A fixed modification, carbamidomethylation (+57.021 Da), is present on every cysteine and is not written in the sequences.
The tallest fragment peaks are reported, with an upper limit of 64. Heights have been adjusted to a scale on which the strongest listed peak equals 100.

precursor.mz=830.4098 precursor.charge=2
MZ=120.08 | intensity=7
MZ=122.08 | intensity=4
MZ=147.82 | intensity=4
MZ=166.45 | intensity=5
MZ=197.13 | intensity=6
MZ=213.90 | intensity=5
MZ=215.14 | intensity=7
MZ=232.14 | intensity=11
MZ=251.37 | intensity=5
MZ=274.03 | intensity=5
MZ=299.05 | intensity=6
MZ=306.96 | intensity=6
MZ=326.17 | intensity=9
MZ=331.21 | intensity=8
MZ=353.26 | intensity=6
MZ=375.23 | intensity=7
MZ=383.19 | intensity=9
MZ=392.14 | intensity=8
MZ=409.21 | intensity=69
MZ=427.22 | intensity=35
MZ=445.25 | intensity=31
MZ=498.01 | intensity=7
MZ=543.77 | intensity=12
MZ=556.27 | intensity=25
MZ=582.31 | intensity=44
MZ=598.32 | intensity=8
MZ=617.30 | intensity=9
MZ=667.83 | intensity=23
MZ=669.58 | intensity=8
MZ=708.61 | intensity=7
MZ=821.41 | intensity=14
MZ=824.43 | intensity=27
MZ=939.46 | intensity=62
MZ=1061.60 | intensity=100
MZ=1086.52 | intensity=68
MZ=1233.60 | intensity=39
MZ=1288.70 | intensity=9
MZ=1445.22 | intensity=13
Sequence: [-17.0265]-QTLTFFDELHNVGR
Confidence in the match: secure, 99%
Runners-up: none in contention
Molecular formula: C75H110N20O23
Calculated mass: 1658.8053 Da
Bonds covered: 9 of 13
Protein: Protein MIS12 homolog (MIS12, Q9H081)
Position in protein: 154-167
Protein's organism: Homo sapiens
Measured neutral mass: 1658.805 Da
Identified fragments: 232.14 [y2], 331.21 [y3], 445.25 [y4], 582.31 [y5], 824.43 [y7], 939.46 [y8], 1086.52 [y9], 543.77 [y9++], 1233.60 [y10], 617.30 [y10++], 667.83 [y11++], 326.17 [b3], 427.22 [b4], 409.21 [b4-H2O], 556.27 [b5-H2O], 821.41 [p-H2O++], 197.13 [int(TL-H2O)], 215.14 [int(TL)], 392.14 [int(FDE)], 120.08 [imm F]

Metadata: The sample was obtained from Homo sapiens. enzyme=trypsin. Precursors were fragmented using HCD.